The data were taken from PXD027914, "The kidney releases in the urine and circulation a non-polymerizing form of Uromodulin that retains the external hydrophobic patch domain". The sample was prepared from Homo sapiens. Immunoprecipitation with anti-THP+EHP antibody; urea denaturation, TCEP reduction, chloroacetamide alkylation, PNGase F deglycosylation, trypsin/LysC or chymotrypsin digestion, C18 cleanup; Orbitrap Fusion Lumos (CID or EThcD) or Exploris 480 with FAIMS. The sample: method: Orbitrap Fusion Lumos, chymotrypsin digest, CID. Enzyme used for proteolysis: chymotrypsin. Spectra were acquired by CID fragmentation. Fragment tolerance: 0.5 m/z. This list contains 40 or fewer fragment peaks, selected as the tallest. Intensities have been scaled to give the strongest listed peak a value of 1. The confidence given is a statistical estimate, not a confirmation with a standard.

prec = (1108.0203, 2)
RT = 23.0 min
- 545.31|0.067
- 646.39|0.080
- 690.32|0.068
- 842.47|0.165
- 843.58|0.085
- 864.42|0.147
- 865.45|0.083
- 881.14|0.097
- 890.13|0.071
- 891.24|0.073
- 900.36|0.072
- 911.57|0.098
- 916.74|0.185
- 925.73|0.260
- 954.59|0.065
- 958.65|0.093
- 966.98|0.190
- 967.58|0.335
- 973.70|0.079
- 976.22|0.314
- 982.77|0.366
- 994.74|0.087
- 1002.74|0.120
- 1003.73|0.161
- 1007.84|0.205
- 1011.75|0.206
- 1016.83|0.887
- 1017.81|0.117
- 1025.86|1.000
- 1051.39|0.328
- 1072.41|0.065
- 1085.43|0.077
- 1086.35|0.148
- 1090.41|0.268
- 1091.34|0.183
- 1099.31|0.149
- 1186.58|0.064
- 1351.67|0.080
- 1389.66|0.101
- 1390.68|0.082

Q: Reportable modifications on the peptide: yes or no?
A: Yes, specifically carbamidomethylation on C9.

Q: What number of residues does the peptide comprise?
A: Length: 22 residues.

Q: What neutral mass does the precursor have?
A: By the relation M = (m/z − 1.00728) × 2, M is 2214.026 Da.

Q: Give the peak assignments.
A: y(10) 954.59, y(11) 1011.75, y(19)++ 982.77, y(20)++ 1051.39, b(5) 545.31, b(6) 646.39, b(8) 842.47, b(9) 1002.74, b(13) 1389.66, b(18)++ 890.13, b(19)++ 925.73, b(20)++ 976.22, b(21)++ 1025.86, y(19)-H2O++ 973.70, b(10)-H2O 1085.43, b(11)-H2O 1186.58, prec-H2O++ 1099.31, b(8) M+1 843.58, b(13) M+1 1390.68

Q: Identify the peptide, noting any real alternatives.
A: GGHHRTPVC[+57.0215]TTGQGSGSTATVF - 99%